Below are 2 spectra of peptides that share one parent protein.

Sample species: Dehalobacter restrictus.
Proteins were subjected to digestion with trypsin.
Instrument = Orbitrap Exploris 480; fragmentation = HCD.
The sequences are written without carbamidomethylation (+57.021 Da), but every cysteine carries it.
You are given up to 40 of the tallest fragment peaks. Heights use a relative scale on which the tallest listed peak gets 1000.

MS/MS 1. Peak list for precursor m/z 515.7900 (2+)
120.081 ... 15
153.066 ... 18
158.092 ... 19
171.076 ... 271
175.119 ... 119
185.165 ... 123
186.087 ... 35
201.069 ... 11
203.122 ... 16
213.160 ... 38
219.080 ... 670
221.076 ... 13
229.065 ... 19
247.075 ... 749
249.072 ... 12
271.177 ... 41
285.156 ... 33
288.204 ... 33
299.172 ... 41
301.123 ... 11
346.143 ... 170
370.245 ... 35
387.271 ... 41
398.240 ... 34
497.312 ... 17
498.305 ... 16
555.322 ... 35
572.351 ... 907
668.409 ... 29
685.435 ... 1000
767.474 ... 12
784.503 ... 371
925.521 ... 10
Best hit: DMVIGQVLR (prob. 99%)
Annotation: y1+ at 175.12 | y2+ at 288.20 | y3+ at 387.27 | y5+ at 572.35 | y6+ at 685.44 | y7+ at 784.50 | b2+ at 247.08 | b3+ at 346.14 | y1-NH3+ at 158.09 | y2-NH3+ at 271.18 | y3-NH3+ at 370.25 | y4-NH3+ at 498.31 | y5-NH3+ at 555.32 | y6-NH3+ at 668.41 | y7-NH3+ at 767.47 | b2-H2O+ at 229.07 | a2+ at 219.08 | int(VI-CO) at 185.17 | int(GQ) at 186.09 | int(VI) at 213.16 | int(GQV) at 285.16 | int(IGQ) at 299.17 | int(VIGQ) at 398.24

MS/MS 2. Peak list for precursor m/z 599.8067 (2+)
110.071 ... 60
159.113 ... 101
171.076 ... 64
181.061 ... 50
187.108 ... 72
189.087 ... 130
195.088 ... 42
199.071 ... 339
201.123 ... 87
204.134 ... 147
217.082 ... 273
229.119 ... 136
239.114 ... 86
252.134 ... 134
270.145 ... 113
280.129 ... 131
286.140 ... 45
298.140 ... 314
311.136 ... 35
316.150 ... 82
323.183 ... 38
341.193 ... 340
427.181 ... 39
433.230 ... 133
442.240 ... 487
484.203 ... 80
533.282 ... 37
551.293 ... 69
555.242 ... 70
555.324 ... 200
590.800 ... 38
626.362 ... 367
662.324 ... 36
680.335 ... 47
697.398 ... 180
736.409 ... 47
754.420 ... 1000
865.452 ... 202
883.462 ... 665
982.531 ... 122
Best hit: ESVEGAAITHGK (prob. 99%)
Annotation: y2+ at 204.13 | y3+ at 341.19 | y4+ at 442.24 | y5+ at 555.32 | y6+ at 626.36 | y7+ at 697.40 | y8+ at 754.42 | y9+ at 883.46 | y10+ at 982.53 | b2+ at 217.08 | b3+ at 316.15 | y2-NH3+ at 187.11 | y3-H2O+ at 323.18 | y8-H2O+ at 736.41 | y9-H2O+ at 865.45 | y9-H2O++ at 433.23 | b2-H2O+ at 199.07 | b3-H2O+ at 298.14 | b4-H2O+ at 427.18 | b5-H2O+ at 484.20 | b6-H2O+ at 555.24 | a2+ at 189.09 | prec-H2O++ at 590.80 | int(HG) at 195.09 | int(VE-CO) at 201.12 | int(VE) at 229.12 | int(TH) at 239.11 | int(VEG) at 286.14 | imm H at 110.07

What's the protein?
DUF1858 domain-containing protein (GQ588_11425, A0A857DKF1).

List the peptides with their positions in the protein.
DMVIGQVLR (5-13), ESVEGAAITHGK (38-49).

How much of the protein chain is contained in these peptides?
Of 64 residues, they cover 21 (33%).